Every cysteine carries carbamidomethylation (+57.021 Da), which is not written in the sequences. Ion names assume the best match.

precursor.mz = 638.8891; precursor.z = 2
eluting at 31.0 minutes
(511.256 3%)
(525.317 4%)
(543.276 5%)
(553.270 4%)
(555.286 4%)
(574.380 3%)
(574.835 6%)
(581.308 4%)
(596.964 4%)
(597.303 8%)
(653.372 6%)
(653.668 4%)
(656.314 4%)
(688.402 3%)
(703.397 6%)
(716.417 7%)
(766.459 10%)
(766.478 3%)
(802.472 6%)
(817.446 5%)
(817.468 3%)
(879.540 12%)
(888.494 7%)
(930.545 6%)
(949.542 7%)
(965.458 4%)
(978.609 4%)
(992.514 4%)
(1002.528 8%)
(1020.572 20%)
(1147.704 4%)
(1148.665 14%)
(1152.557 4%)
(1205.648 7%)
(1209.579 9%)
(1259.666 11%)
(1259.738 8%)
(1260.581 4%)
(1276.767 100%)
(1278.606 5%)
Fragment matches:
1276.767 parent
1020.572 y9
1148.665 y10
949.542 y8
930.545 b8
802.472 y7
574.835 y10++
703.397 y6
817.446 b7
574.380 b5
Proposed peptides: {"KKAFVENLLSK": 0.99}
Formula: C59H101N15O16 | Theoretical neutral mass: 1275.7551 Da | Precursor error: +6.7 ppm | Share of listed intensity explained: 51% | Backbone bonds with an ion: 7 of 10 | Protein: Periplasmic beta-glucosidase (bglX, A0A3M7L6Z4) | Protein positions: 38-48 | Species: Chryseobacterium nematophagum | Neutral mass: 1275.764 Da | Order not fixed by the main ion series: E6-N7, L9-K11

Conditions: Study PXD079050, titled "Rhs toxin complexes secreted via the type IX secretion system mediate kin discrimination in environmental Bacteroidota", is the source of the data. The sample comes from Chryseobacterium nematophagum. The sample: material: culture supernatant (secreted proteins); genotype: wild type; time: overnight culture; extract: TCA precipitation. Digestion enzyme: trypsin. Analysis was carried out on timsTOF HT.